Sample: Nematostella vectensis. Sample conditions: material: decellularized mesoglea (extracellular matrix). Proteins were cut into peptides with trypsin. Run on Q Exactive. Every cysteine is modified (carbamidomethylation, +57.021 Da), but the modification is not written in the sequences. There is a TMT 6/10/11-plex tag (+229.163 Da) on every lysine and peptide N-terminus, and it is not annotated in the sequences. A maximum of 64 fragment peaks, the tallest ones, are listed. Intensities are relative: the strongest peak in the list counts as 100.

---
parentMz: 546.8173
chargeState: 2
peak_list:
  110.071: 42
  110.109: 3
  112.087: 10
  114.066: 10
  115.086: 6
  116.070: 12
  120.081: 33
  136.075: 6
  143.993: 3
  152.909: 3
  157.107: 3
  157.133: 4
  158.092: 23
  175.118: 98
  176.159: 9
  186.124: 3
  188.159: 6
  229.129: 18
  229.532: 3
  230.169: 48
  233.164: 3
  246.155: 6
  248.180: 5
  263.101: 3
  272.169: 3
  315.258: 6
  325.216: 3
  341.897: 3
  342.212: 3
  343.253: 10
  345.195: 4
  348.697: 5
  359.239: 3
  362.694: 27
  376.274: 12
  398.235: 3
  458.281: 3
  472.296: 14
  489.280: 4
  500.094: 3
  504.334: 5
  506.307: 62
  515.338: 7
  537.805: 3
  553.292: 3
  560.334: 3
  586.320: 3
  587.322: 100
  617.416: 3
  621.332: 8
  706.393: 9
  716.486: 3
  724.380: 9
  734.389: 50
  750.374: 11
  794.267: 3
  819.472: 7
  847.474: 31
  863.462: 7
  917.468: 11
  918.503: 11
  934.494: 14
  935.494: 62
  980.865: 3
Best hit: IEDFLAR
Chance of being right: 85%
Close rivals: LEDFLAR - 15%
Leucine and isoleucine cannot be told apart here.
Modified residues: only the fixed ones
Chemical formula: C47[13C]4H82N11[15N]O14
Calculated mass: 1091.6178 Da
Explained intensity: 64%
Measured neutral mass: 1091.620 Da
Labelled peaks (first sequence): 112.087: immonium R-17 | 120.081: immonium F | 157.107: y1-18 | 158.092: y1-17 | 175.118: y1 | 229.129: y2-17 | 230.169: cleaved tag | 246.155: y2 | 263.101: internal DF | 315.258: a1 | 342.212: y3-17 | 343.253: b1 | 359.239: y3 | 472.296: b2 | 489.280: y4-17 | 506.307: y4 | 537.805: precursor-18^2 | 587.322: b3 | 621.332: y5 | 706.393: a4 | 734.389: b4 | 750.374: y6 | 819.472: a5 | 847.474: b5 | 918.503: b6